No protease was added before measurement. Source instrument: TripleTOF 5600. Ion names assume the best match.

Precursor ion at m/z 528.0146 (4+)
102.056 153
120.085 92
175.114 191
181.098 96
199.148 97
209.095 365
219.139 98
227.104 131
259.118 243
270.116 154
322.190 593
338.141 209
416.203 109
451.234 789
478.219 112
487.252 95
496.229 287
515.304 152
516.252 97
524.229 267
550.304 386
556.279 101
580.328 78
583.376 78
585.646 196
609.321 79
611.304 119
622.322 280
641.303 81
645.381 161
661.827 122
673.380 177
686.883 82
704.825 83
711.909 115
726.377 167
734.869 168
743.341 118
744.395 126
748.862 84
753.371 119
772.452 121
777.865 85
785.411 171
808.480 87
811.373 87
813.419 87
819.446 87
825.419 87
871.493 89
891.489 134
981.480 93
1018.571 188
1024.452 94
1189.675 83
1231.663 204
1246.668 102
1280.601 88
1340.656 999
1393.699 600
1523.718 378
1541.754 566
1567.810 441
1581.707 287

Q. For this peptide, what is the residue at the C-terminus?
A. R, that is, arginine.

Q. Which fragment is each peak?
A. a1 102.056; y1 175.114; b2-H2O 209.095; b2 227.104; y2 322.190; b3-H2O 338.141; y3 451.234; int. WVKT 515.304; b4-H2O 524.229; y4 550.304; y9-H2O(2+) 611.304; b5 641.303; y10-H2O(2+) 661.827; y11-NH3(2+) 726.377; y11(2+) 734.869; y6 825.419; b8-H2O 981.480; y10 1340.656; b12-H2O 1541.754; y12 1567.810

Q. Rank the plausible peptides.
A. EPEWVKTEREQFVEFR
Match confidence: almost certain
Lower-ranked matches: none